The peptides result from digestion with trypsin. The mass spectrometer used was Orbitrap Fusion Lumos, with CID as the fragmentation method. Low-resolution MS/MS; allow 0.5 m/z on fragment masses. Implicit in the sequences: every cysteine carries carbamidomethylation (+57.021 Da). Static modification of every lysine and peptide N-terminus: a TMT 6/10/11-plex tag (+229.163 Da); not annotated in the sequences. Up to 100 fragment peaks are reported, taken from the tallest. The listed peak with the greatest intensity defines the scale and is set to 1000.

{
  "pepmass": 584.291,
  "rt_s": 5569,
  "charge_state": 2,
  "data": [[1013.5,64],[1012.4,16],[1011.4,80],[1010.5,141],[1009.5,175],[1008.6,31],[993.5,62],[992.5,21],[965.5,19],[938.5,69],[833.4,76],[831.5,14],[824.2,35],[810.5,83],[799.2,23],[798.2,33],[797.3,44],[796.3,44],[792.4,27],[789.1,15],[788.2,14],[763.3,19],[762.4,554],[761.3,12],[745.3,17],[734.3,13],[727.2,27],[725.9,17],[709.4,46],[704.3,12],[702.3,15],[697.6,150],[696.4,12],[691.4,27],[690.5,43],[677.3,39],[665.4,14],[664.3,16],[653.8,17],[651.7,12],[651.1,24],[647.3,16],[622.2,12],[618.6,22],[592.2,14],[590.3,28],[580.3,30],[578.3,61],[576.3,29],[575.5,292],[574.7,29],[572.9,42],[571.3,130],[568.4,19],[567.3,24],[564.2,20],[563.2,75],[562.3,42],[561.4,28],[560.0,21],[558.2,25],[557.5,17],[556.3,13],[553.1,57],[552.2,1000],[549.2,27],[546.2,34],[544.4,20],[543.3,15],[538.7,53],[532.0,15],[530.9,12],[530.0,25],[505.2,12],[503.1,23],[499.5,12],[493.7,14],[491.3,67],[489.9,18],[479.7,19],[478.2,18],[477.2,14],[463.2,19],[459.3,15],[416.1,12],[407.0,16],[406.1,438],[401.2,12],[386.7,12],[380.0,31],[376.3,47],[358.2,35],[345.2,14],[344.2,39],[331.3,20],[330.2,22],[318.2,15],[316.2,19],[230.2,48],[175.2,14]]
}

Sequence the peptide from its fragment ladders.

A neutral mass of 1166.567 Da follows from the precursor at m/z 584.291 with charge 2+.

y-ion series, C-terminus onward, starting at 19.018 (water plus a proton):
y(n) 406.1: +387.1 = a gap, not read here
y(n) 578.3: +172.2 = a gap (could be A + T, or D + G, in either order)
y(n) 677.3: +99.0 = V
Gap from the last y ion to MH+: 490.3 = a gap (could be C(+57.02) + T, or F + N, or M(+15.99) + N, after taking off the terminal +229.16, in either order)

Starting from a proton (1.007), the b series reads from the N-terminus:
b1 344.2: +343.2 = N with the terminal +229.16
b2 491.3: +147.1 = F
b3 590.3: +99.0 = V
b5 762.4: +172.1 = a gap (could be A + T, or D + G, in either order)
b6 833.4: +71.0 = A
b7 993.5: +160.1 = C(+57.02)
Whole peptide (MH+, less water) minus the last b ion: 156.1 = R

What the steps support is NFV[gap 172.1]ACR; they leave the rest open.

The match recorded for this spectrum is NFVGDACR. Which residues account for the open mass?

- GD: calculated 172.048, observed 172.1
Its calculated mass is 1166.571 Da, and the precursor gives 1166.567.

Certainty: 0.99
Identified fragments: {"406.1": "y(3)", "578.3": "y(5)", "677.3": "y(6)", "344.2": "b(1)", "491.3": "b(2)", "590.3": "b(3)", "762.4": "b(5)", "833.4": "b(6)", "993.5": "b(7)", "562.3": "a(3)", "575.5": "precursor-18^2+", "407.0": "y(3) iso1", "763.3": "b(5) iso1"}